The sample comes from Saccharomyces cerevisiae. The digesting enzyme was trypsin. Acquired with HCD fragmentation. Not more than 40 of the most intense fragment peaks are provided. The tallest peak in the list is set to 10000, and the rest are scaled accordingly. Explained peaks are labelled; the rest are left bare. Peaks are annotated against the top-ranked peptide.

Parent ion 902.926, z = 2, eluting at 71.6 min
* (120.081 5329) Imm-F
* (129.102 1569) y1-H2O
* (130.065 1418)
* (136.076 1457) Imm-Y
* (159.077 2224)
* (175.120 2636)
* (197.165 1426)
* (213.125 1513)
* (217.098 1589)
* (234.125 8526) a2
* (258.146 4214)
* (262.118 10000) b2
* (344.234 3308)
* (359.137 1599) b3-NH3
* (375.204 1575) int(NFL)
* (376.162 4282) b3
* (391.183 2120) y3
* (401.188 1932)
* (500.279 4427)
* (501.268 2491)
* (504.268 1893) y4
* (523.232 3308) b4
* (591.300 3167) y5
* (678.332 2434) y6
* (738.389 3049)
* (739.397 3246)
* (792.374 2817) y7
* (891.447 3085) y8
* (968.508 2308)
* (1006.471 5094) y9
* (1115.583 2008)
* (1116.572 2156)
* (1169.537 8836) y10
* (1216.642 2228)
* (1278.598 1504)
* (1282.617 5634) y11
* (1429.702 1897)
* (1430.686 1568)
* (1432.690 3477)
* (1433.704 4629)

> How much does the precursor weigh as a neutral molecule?
Evaluating 2 × (m/z − 1.00728) gives 1803.837 Da.

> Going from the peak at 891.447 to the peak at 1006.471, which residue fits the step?
Gap 115.024: aspartate (D), residue mass 115.027.

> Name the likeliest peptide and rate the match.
{"NFNFLYDVNSSIEDK": "99%"}

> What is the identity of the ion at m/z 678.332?
Identity of m/z 678.332: y6 - the last 6 residues (SSIEDK), charge 1+.

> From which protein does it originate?
C-1-tetrahydrofolate synthase, mitochondrial (MIS1, P09440), residues 852 to 866.

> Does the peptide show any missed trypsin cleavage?
None.

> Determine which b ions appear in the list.
b2, b3 and b4.